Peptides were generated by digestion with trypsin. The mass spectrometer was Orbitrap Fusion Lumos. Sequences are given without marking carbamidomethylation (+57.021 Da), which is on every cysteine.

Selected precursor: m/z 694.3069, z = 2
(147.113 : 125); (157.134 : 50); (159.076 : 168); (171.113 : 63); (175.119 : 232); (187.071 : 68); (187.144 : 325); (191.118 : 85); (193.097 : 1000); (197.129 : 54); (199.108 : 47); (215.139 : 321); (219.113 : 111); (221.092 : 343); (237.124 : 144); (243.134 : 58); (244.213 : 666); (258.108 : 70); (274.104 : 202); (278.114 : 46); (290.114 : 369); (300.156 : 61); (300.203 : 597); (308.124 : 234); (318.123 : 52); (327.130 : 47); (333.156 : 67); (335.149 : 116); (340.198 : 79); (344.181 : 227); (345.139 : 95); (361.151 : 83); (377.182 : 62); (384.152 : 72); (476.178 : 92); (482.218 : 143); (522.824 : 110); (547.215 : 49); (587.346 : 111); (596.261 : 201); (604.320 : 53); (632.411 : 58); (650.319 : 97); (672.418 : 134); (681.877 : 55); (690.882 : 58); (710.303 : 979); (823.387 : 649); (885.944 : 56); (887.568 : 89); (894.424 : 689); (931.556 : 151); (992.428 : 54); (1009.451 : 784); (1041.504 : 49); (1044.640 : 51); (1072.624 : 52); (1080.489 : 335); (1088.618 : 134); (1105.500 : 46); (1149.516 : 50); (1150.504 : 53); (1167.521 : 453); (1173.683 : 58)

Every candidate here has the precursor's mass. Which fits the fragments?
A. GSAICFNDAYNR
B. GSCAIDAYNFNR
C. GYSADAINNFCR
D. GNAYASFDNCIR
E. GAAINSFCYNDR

C, that is, GYSADAINNFCR. Matched b and y ions: 1 for A, 1 for B, 12 for C, 1 for D and 1 for E.

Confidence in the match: 0.99
Peaks accounted for: 175.119 y1; 335.149 y2; 482.218 y3; 596.261 y4; 710.303 y5; 823.387 y6; 894.424 y7; 1009.451 y8; 1080.489 y9; 1167.521 y10; 221.092 b2; 308.124 b3; 318.123 y2-NH3; 992.428 y8-NH3; 1149.516 y10-H2O; 1150.504 y10-NH3; 290.114 b3-H2O; 361.151 b4-H2O; 476.178 b5-H2O; 547.215 b6-H2O; 193.097 a2; 159.076 int SA; 187.071 int AD; 258.108 int ADA; 274.104 int SAD; 300.156 int DAI; 345.139 int SADA